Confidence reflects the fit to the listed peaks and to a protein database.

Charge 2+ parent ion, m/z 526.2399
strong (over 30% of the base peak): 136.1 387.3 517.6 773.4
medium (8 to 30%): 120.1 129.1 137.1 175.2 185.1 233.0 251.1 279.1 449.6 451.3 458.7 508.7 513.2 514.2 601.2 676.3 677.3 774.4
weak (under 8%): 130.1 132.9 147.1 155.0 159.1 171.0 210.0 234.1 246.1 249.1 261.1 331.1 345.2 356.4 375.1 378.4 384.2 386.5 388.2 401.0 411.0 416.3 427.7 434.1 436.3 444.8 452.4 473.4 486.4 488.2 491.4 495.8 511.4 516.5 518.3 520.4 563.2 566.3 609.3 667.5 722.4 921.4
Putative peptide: YDPYEQAR[Label:13C(6)15N(4)] 0.99
Mods: a heavy SILAC label on R8
Theoretical neutral mass: 1050.4646 Da
Precursor mass error: +0.6 ppm
Bonds covered: 5 of 7
Source protein: Elongator complex protein 3 (ELP3, Q02908)
Stretches of unproven order: Y1-D2, Q6-A7
Peak assignments:
- y(1), 185.1
- a(2), 251.1
- b(2)-H2O, 261.1
- b(2), 279.1
- y(3), 384.2
- y(6)^2+, 387.3
- y(4), 513.2
- y(4) M+1, 514.2
- precursor-H2O^2+, 517.6
- y(5), 676.3
- y(5) M+1, 677.3
- y(6), 773.4
- y(6) M+1, 774.4

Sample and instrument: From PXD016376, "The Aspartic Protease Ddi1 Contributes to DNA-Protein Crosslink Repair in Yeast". Source organism: Saccharomyces cerevisiae. Digestion was done with trypsin. The mass spectrometer used was Orbitrap Fusion, with HCD as the fragmentation method. Low-resolution MS/MS; allow 0.5 m/z on fragment masses.